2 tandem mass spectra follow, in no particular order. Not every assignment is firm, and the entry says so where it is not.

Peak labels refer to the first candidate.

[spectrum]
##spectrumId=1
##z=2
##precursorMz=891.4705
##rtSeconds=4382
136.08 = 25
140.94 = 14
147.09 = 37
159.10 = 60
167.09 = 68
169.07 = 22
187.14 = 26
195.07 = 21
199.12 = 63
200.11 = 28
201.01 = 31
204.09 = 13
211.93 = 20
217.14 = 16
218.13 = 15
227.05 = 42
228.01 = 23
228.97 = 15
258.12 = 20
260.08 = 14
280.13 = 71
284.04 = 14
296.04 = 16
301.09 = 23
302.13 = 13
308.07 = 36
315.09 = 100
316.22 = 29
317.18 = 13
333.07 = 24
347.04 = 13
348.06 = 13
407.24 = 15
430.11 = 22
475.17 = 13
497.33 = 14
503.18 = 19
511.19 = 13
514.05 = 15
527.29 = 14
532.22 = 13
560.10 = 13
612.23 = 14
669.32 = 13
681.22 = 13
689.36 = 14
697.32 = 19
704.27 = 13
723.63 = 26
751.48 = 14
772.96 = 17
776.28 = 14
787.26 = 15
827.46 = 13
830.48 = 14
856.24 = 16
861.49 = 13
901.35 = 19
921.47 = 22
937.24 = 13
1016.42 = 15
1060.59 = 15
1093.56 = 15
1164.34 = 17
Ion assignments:
y1 147.09
W immonium 159.10
a1 167.09
b1 195.07
a2 280.13
b2 308.07
y2-H2O 315.09
y2 333.07
b3 407.24
y4 503.18
y5 689.36
y7 861.49
b8 921.47
b10 1093.56
Suggested sequence: [Carbamidomethyl]-HIVSEQGITAWVAWK
P(correct): 0.55
Also possible: H[Carbamidomethyl]IVSEQGITAWVAWK (0.30)
Neutral mass: 1780.926 Da

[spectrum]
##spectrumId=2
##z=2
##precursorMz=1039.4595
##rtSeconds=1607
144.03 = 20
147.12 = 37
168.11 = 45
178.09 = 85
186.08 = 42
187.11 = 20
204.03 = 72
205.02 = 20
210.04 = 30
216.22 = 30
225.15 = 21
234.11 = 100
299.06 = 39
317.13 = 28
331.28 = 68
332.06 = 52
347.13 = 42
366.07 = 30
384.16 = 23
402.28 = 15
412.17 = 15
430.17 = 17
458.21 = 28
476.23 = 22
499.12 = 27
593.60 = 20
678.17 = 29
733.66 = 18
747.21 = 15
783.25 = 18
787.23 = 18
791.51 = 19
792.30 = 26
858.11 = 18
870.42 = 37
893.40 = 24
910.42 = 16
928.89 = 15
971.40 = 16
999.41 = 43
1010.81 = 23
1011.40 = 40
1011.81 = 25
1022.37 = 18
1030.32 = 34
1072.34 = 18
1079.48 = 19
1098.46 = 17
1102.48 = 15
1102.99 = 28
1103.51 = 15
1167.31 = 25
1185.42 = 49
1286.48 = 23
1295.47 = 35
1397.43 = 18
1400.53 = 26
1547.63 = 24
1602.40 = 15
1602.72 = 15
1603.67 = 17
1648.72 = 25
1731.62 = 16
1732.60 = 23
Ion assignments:
y1 147.12
y2 234.11
b3-H2O 299.06
b3 317.13
y3 347.13
a4 402.28
b4-H2O 412.17
b4 430.17
y4-H2O 458.21
y4 476.23
y6 678.17
b7 783.25
y7 792.30
b8 870.42
y8 893.40
a9 971.40
b9 999.41
p-H2O++ 1030.32
y9 1079.48
b10 1185.42
b11 1286.48
y11 1295.47
b12 1400.53
y13 1547.63
b14 1602.72
b14 iso1 1603.67
y14 1648.72
b15 1731.62
Suggested sequence: TSQLTDHSEE[Carbamidomethyl]TNSDELSK
P(correct): 0.80
Also possible: TSQLTDHSE[Carbamidomethyl]ETNSDELSK (0.10)
Neutral mass: 2076.904 Da

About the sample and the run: Proteins were subjected to digestion with trypsin. Fragmentation mode: HCD. Expect fragment mass errors of up to 0.5 m/z.